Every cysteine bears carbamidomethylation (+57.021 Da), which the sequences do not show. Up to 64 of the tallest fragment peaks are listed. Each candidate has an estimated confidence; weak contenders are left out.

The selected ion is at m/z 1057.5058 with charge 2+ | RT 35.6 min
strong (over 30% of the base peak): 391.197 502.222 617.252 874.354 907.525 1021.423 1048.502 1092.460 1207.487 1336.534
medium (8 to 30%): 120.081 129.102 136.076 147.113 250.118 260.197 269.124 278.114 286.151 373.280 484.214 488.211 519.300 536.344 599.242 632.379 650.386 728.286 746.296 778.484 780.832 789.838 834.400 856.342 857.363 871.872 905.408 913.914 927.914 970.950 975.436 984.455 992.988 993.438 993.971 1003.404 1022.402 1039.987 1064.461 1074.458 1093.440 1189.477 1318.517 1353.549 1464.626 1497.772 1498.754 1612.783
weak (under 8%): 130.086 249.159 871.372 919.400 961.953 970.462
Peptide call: ERTDDEQFADEKNYLIK 0.99
Formula: C91H140N24O34
Error: +0.3 ppm
Explained intensity: 81%
Neutral mass: 2112.997 Da
Assignments:
* 147.113 = y1 +K
* 260.197 = y2 +I
* 373.280 = y3 +L
* 536.344 = y4 +Y
* 650.386 = y5 +N
* 778.484 = y6 +K
* 907.525 = y7 +E
* 1497.772 = y12
* 1612.783 = y13 +D
* 992.988 = y16 2+ +RTD
* 286.151 = b2 +ER
* 502.222 = b4 +TD
* 617.252 = b5 +D
* 746.296 = b6 +E
* 874.354 = b7 +Q
* 1021.423 = b8 +F
* 1092.460 = b9 +A
* 1207.487 = b10 +D
* 1336.534 = b11 +E
* 1464.626 = b12 +K
* 789.838 = b13 2+ +N
* 871.372 = b14 2+ +Y
* 927.914 = b15 2+ +L
* 984.455 = b16 2+ +I
* 129.102 = y1-H2O
* 130.086 = y1-NH3
* 269.124 = b2-NH3
* 484.214 = b4-H2O
* 599.242 = b5-H2O
* 728.286 = b6-H2O
* 856.342 = b7-H2O
* 1003.404 = b8-H2O
* 1074.458 = b9-H2O
* 1189.477 = b10-H2O
* 1318.517 = b11-H2O
* 780.832 = b13-H2O 2+
* 919.400 = b15-NH3 2+
* 1064.461 = a9
* 1048.502 = p-H2O 2+
* 250.118 = internal NY-CO
* 278.114 = internal NY
* 391.197 = internal NYL
* 488.211 = internal RTDD
* 120.081 = immonium F
* 136.076 = immonium Y
* 871.872 = b14 2+ 13C

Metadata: The origin of the sample is Homo sapiens. Cleaved with trypsin. The peptide ions were fragmented by HCD.